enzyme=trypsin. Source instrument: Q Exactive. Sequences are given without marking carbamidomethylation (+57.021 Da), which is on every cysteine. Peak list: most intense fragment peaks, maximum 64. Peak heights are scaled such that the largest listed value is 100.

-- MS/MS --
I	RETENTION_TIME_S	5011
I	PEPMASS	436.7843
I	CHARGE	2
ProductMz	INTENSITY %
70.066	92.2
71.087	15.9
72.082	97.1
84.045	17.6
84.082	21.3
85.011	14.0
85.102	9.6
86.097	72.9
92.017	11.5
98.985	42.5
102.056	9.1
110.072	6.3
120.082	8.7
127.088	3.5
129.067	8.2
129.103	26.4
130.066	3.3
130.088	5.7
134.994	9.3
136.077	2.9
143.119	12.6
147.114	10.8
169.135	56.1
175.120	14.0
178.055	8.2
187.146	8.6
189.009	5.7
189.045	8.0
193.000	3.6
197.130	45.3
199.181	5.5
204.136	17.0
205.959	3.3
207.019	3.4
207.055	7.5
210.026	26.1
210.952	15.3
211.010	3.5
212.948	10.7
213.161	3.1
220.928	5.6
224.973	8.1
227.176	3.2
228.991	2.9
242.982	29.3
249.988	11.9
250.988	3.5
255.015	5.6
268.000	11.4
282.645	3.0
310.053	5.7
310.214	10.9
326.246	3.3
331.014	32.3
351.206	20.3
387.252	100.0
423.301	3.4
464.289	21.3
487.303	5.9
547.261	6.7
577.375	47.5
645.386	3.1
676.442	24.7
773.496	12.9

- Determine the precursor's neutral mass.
  The neutral mass is 871.554 Da, from (m/z − 1.00728) × 2.

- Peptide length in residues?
  It has 8 residues.

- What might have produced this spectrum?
  VPVILFGK, probability 99%

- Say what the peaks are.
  [(387.252, "y7++"), (72.082, "immonium V"), (70.066, "immonium P"), (86.097, "immonium L/I"), (169.135, "a2"), (577.375, "y5"), (197.130, "b2"), (129.103, "y1-H2O"), (676.442, "y6"), (464.289, "y4"), (84.082, "immonium K-NH3"), (351.206, "y3"), (204.136, "y2"), (773.496, "y7"), (310.214, "int PVI"), (147.114, "y1"), (120.082, "immonium F"), (130.088, "y1-NH3"), (199.181, "int IL-CO"), (423.301, "int PVIL"), (326.246, "int VIL"), (227.176, "int IL"), (213.161, "int VI")]

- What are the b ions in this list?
  b2.

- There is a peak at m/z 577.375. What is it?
  The peak at m/z 577.375 is assigned to y5, which represents the last 5 residues (ILFGK), charge 1+.

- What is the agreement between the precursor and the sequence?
  Theoretical m/z 436.7838; mass error +1.1 ppm.

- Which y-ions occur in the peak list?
  y1, y2, y3, y4, y5, y6 and y7.